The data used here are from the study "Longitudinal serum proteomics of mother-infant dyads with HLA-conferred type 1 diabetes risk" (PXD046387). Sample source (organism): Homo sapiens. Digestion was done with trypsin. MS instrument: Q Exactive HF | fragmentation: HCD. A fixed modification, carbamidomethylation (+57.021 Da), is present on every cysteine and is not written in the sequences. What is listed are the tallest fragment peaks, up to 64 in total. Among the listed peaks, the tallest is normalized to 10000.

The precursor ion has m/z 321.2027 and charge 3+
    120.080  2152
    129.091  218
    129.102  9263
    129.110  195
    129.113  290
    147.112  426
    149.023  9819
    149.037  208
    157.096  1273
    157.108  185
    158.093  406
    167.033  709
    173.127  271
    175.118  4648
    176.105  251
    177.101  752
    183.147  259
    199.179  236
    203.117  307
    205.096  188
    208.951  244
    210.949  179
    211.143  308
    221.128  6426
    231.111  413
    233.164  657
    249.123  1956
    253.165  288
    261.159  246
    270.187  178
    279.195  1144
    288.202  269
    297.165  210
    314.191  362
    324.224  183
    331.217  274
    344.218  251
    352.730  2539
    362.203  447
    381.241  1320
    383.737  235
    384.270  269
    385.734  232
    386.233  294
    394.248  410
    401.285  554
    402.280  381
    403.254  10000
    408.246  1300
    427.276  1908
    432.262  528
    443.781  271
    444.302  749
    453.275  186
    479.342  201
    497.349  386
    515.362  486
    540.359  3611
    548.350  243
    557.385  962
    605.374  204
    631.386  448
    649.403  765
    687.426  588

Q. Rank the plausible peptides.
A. GVTFLLRR
Certainty: high, 99%

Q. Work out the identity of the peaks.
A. 120.080 is F immonium | 129.102 is a2 | 129.113 is R immonium | 157.096 is b2 | 157.108 is y1-H2O | 158.093 is y1-NH3 | 175.118 is y1 | 221.128 is int. TF-CO | 231.111 is int. TF-H2O | 233.164 is int. FL-CO | 249.123 is int. TF | 261.159 is int. FL | 279.195 is y4^2 | 314.191 is y2-NH3 | 331.217 is y2 | 344.218 is y5-NH3^2 | 352.730 is y5^2 | 362.203 is int. TFL | 385.734 is b7-NH3^2 | 394.248 is b7^2 | 403.254 is y6^2 | 427.276 is y3-NH3 | 443.781 is y7-H2O^2 | 444.302 is y3 | 540.359 is y4-NH3 | 557.385 is y4 | 631.386 is b6 | 687.426 is y5-NH3